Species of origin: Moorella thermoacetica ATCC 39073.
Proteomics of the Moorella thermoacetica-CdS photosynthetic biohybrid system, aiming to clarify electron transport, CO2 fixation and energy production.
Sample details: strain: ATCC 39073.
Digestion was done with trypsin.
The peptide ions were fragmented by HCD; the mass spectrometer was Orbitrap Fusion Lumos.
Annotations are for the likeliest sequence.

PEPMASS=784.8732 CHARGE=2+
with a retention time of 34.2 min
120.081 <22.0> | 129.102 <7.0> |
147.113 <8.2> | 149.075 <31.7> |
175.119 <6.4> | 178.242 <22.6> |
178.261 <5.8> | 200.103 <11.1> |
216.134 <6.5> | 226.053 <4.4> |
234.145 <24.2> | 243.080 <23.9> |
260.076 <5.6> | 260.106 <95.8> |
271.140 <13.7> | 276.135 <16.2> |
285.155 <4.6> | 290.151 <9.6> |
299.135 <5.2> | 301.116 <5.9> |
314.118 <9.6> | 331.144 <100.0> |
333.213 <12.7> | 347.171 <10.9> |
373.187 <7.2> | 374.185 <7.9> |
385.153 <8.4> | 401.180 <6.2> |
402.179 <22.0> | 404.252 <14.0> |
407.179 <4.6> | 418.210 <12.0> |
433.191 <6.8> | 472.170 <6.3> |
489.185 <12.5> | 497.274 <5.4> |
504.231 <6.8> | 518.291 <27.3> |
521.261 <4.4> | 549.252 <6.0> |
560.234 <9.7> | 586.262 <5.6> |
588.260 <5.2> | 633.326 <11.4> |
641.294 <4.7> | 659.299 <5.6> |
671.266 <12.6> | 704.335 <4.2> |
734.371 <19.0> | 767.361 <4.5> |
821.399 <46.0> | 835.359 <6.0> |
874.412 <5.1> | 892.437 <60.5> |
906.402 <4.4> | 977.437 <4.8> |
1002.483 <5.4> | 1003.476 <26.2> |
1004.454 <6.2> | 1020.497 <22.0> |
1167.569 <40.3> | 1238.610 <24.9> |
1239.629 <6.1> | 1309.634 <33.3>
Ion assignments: immonium F at 120.081 | y1-H2O at 129.102 | y1 at 147.113 | internal-QA at 200.103 | y2-H2O at 216.134 | y2 at 234.145 | b2-NH3 at 243.080 | b2 at 260.106 | internal-QAA at 271.140 | internal-FQ at 276.135 | internal-NAV at 285.155 | internal-AAF at 290.151 | internal-DNA at 301.116 | b3-NH3 at 314.118 | b3 at 331.144 | y3 at 333.213 | internal-AFQ at 347.171 | a4 at 374.185 | b4-NH3 at 385.153 | b4 at 402.179 | y4 at 404.252 | internal-QAAF at 418.210 | y5 at 518.291 | b5 at 549.252 | y6 at 633.326 | b6-H2O at 659.299 | y7 at 734.371 | y8 at 821.399 | y9 at 892.437 | y10-H2O at 1002.483 | y10-NH3 at 1003.476 | y10 at 1020.497 | y11 at 1167.569 | y12 at 1238.610 | y13 at 1309.634
Putative peptide: MQAAFQASTDNAVSK
Assignment confidence: 99%
PTMs: none | Calculated mass: 1567.7301 Da | Observed mass: 1567.732 Da | Stretches of unproven order: M1-Q2